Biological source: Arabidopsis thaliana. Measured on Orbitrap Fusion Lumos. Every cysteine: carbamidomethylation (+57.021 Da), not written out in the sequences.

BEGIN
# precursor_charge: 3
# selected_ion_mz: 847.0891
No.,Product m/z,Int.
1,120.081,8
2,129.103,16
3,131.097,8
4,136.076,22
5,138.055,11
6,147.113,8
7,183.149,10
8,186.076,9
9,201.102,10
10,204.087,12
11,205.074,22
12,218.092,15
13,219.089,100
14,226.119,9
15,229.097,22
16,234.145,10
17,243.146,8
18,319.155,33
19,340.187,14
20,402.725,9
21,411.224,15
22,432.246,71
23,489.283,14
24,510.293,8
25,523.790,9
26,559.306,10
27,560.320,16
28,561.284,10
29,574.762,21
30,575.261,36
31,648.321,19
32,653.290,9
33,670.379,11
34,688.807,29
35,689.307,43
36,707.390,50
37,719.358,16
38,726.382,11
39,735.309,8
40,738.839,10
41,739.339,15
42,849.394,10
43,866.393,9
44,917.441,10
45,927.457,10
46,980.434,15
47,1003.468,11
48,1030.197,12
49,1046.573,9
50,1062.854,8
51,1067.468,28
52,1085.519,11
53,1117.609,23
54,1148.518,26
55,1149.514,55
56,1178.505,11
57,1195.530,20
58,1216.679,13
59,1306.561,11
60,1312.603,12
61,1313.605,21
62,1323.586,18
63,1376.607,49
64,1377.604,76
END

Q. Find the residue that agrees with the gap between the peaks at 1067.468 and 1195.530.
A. The residue mass of glutamine (Q) is 128.059, which matches the gap of 128.062.

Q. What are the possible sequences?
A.
#1 NKFVAFPIEAVQQSNM(+15.99)ASEPTSK (prob. 0.99)

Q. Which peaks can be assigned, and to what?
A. imm(F) 120.081 | y1-H2O 129.103 | y1 147.113 | b2-NH3 226.119 | y2 234.145 | b2 243.146 | internal-PIE 340.187 | b7++ 402.725 | internal-PIEA 411.224 | y4 432.246 | b4 489.283 | internal-PIEAV 510.293 | b9++ 523.790 | b10++ 559.306 | b5 560.320 | y5 561.284 | y6 648.321 | y12-H2O++ 653.290 | b6 707.390 | y7 719.358 | y14-NH3++ 738.839 | y14-NH3++ M+1 739.339 | y8 866.393 | y9 980.434 | y10-CH4SO 1003.468 | b9 1046.573 | y10 1067.468 | b10 1117.609 | y11-NH3 1178.505 | y11 1195.530 | b11 1216.679 | y12-NH3 1306.561 | y12 1323.586

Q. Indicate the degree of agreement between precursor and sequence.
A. Compared with the calculated m/z (847.0881), the error amounts to +1.2 ppm.

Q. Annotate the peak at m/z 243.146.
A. m/z 243.146 is due to b2, that is, the first 2 residues (NK), charge 1+.

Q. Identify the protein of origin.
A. Nuclear pore complex protein NUP1 (NUP1, Q9CAF4), residues 622 to 644.

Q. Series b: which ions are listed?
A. b2, b4, b5, b6, b7, b9, b10 and b11.